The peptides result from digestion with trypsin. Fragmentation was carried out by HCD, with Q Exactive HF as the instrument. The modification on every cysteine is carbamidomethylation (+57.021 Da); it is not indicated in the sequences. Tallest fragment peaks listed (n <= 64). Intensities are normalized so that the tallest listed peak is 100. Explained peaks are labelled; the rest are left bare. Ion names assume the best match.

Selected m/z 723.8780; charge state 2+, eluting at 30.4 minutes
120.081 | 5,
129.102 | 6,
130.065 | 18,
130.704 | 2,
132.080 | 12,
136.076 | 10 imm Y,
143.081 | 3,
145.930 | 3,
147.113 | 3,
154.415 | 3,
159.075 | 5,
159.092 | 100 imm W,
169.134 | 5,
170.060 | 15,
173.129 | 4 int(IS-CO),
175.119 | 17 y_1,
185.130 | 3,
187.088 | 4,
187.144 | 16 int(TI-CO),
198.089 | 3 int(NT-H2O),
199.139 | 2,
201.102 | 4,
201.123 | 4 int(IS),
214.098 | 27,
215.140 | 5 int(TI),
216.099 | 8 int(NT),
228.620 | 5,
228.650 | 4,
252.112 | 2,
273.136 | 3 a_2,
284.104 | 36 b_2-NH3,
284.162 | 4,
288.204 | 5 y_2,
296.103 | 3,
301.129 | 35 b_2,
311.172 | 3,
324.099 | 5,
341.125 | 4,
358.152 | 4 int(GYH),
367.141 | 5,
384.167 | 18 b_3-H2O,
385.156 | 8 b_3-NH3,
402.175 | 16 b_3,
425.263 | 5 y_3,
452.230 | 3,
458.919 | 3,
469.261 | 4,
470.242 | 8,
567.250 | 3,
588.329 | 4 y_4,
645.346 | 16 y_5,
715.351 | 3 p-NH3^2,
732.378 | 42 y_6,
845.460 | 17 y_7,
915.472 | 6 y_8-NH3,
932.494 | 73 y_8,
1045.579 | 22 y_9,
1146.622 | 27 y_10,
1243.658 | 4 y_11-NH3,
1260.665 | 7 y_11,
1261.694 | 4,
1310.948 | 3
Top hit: WNTISISGYHIR
Probability: 99%
Calculated mass: 1445.7415 Da; Precursor mass error: -0.1 ppm; Matched intensity: 74%; Observed mass: 1445.741 Da